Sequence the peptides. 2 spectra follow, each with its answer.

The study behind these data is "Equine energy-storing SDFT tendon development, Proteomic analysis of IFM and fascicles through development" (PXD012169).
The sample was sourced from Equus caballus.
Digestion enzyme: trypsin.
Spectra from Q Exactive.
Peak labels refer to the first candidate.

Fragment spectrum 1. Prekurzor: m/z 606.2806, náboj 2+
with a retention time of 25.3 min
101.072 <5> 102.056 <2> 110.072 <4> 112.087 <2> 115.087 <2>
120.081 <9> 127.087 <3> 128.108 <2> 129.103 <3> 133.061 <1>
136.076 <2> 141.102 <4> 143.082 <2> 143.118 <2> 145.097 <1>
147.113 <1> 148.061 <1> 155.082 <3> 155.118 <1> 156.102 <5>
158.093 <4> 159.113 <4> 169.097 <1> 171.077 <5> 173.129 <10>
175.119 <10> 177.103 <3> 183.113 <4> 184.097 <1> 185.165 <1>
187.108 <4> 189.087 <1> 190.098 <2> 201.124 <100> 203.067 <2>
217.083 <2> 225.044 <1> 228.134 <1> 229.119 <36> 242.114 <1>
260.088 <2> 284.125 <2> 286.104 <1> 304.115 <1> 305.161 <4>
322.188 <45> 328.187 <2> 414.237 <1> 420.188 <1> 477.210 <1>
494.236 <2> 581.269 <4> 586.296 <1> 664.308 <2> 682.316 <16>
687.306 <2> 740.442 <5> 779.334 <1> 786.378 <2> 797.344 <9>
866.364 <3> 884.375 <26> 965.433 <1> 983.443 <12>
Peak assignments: 112.087 [imm(R-NH3)]; 120.081 [imm(F)]; 158.093 [y1-NH3]; 159.113 [VS-CO internal]; 169.097 [VS-H2O internal]; 171.077 [TS-H2O internal]; 175.119 [y1]; 187.108 [VS internal]; 189.087 [TS internal]; 201.124 [a2]; 203.067 [SD internal]; 217.083 [DT internal]; 229.119 [b2]; 260.088 [SGD internal]; 286.104 [SDT-H2O internal]; 304.115 [SDT internal]; 305.161 [y2-NH3]; 322.188 [y2]; 328.187 [b3]; 420.188 [y3-NH3]; 477.210 [y4-NH3]; 494.236 [y4]; 581.269 [y5]; 664.308 [y6-H2O]; 682.316 [y6]; 779.334 [y7-H2O]; 797.344 [y7]; 866.364 [y8-H2O]; 884.375 [y8]; 965.433 [y9-H2O]; 983.443 [y9]
Assignment: DIVSDTSGDFR (very strong, 99%)
Precursor error: +0.0 ppm
Intensity explained: 79%
Residues the ladder does not order: D1-I2, G8-D9

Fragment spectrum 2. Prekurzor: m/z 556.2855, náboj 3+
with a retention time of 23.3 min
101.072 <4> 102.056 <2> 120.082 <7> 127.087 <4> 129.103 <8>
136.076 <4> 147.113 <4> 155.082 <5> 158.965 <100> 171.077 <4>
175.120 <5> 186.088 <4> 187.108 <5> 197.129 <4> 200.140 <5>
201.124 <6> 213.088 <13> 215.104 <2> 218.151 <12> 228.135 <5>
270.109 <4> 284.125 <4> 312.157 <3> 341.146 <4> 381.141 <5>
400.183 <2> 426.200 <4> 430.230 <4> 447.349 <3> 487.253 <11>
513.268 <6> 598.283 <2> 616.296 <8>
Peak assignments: 102.056 [imm(E)]; 129.103 [y1-H2O]; 147.113 [y1]; 187.108 [a2]; 200.140 [y2-H2O]; 201.124 [y2-NH3]; 215.104 [b2]; 218.151 [y2]; 270.109 [GPD internal]; 284.125 [APD internal]; 312.157 [PDV internal]; 341.146 [GPDA internal]; 426.200 [PDVN internal]; 430.230 [y4]; 487.253 [y5]; 513.268 [b5]; 598.283 [y6-H2O]; 616.296 [y6]
Assignment: VDINAPDVNIEGPDAK (strong, 90%)
Precursor error: +8.2 ppm
Intensity explained: 36%
Protein's organism: Equus caballus
Residues the ladder does not order: V1-D2, I3-A5, P6-I10, P13-D14